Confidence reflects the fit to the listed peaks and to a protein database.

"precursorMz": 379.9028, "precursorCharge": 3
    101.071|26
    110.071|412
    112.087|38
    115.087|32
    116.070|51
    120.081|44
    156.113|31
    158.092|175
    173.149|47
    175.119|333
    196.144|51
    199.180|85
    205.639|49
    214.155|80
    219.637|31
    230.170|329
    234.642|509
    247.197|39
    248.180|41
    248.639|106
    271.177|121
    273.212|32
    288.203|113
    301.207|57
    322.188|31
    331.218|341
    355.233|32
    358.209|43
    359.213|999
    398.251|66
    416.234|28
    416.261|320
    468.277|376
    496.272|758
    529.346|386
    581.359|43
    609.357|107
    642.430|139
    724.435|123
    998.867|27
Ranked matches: {"(+229.16)-EHLIQLR": "99%"}
Modified residues: a TMT 6/10/11-plex tag on the N-terminus; Molecular formula: C48[13C]4H89N14[15N]O13; Monoisotopic mass: 1136.6869 Da; Mass error: -0.3 ppm; Backbone bonds with an ion: 6 of 6; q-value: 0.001; Measured neutral mass: 1136.687 Da; Order not fixed by the main ion series: none
Labelled peaks: 101.071 = imm Q; 110.071 = imm H; 112.087 = imm R-17; 158.092 = y1-17; 175.119 = y1; 230.170 = intact tag; 248.639 = b2^2; 271.177 = y2-17; 288.203 = y2; 331.218 = a1; 355.233 = int(LIQ); 359.213 = b1; 398.251 = y3-18; 416.261 = y3; 468.277 = a2; 496.272 = b2; 529.346 = y4; 581.359 = a3; 609.357 = b3; 642.430 = y5

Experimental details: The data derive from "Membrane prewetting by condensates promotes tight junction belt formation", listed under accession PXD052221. The origin of the sample is Canis lupus familiaris. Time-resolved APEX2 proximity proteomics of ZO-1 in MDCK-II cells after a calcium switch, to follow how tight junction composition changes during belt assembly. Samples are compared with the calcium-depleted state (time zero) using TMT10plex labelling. Experimental condition: strain: MDCK-II. Cleaved with trypsin. Instrument | Orbitrap Fusion Lumos.